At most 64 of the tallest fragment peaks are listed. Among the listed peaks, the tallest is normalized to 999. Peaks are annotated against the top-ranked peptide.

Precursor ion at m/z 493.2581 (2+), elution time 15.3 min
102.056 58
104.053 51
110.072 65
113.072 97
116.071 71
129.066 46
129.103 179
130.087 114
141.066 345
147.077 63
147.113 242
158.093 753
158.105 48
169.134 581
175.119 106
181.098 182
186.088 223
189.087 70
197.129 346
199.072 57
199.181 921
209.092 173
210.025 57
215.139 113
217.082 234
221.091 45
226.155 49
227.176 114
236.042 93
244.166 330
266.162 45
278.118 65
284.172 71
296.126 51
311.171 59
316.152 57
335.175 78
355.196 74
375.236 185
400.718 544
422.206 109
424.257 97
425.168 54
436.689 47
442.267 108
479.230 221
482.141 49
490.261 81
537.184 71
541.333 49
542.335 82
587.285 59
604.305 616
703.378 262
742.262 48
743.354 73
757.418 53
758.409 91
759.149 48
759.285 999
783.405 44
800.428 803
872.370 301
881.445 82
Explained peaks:
- 158.093: a2
- 175.119: y1
- 186.088: b2
- 311.171: int(PVN)
- 316.152: int(DLS)
- 375.236: y3
- 400.718: y7^2
- 479.230: b5-17
- 490.261: y4
- 587.285: y5-17
- 604.305: y5
- 703.378: y6
- 783.405: y7-17
- 800.428: y7
What it could be:
- NAPVNDLSR | very strong
Modified residues: none | Calculated mass: 984.4989 Da | Mass error: +2.8 ppm | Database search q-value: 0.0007 | Neutral mass: 984.502 Da | Peptide ends: one end was not made by the enzyme

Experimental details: The protein sample was treated with trypsin for digestion. Fragmentation: HCD; instrument: Q Exactive HF.